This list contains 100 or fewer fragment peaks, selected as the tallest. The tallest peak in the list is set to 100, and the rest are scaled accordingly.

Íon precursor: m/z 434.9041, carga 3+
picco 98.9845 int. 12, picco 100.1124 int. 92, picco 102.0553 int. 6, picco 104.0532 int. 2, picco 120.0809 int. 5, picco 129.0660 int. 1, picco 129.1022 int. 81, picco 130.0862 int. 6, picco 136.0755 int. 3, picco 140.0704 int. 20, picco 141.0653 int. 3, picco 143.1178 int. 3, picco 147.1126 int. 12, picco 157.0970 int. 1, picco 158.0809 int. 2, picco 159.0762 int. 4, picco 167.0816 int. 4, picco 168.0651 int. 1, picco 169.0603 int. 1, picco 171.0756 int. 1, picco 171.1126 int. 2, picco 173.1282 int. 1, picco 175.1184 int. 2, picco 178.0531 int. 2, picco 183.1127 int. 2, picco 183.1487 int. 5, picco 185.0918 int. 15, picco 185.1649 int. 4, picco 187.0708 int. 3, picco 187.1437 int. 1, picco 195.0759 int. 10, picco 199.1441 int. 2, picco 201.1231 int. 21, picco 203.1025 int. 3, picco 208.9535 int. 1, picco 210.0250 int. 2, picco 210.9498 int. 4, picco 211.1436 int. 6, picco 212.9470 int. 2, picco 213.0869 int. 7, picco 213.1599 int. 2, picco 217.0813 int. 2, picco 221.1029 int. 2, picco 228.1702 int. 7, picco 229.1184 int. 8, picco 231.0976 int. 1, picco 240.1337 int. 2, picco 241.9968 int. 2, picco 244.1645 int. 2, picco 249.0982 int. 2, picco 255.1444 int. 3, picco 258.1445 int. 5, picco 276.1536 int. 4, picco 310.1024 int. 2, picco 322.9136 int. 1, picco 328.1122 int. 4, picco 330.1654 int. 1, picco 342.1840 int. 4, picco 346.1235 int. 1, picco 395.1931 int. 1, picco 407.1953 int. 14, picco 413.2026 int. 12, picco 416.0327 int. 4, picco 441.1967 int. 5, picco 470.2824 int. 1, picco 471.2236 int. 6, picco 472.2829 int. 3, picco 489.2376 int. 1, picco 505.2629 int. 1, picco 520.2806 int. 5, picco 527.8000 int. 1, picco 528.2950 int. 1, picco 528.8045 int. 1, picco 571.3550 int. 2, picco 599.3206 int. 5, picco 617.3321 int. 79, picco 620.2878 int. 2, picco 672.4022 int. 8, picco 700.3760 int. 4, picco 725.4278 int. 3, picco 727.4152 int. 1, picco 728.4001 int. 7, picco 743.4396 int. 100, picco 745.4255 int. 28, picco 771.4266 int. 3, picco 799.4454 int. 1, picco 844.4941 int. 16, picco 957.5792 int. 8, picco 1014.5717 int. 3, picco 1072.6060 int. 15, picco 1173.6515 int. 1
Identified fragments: 147.11 y(1) +K, 276.15 y(2) +E, 407.20 y(3) +M, 520.28 y(4) +L, 617.33 y(5) +P, 745.43 y(6) +K, 844.49 y(7) +V, 957.58 y(8) +I, 1072.61 y(9) +D, 1173.65 y(10) +T, 231.10 b(2) +ET, 346.12 b(3) +D, 129.10 y(1)-18, 130.09 y(1)-17, 258.14 y(2)-18, 599.32 y(5)-18, 727.42 y(6)-18, 728.40 y(6)-17, 527.80 y(9)-18^2+, 528.30 y(9)-17^2+, 213.09 b(2)-18, 328.11 b(3)-18, 441.20 b(4)-18, 102.06 a(1), 203.10 a(2), 330.17 TDI internal, 342.18 PLM internal, 470.28 KPLM internal, 471.22 PLME internal, 104.05 imm(M)
Leading candidate: ETDIVKPLMEK (prob. 99%)
Formula: C57H99N13O19S
Theoretical neutral mass: 1301.6901 Da
Mass error: +0.3 ppm
Matched intensity: 44%
Bonds covered: 10 of 10
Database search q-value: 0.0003
Neutral mass: 1301.690 Da
Stretches of unproven order: none

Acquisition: The sample was prepared from Flavobacterium johnsoniae. Conditions of this sample: strain: CJ1827 (streptomycin-resistant derivative of ATCC 17061); material: cell lysate; medium: Casitone Yeast Extract (CYE); extract: anti-GFP co-immunoprecipitation after DSSO cross-linking. Proteolytic enzyme: trypsin. The data come from Q Exactive Plus. These are deconvoluted peaks, so an ion of higher charge, the precursor included, can appear at its 1+ m/z.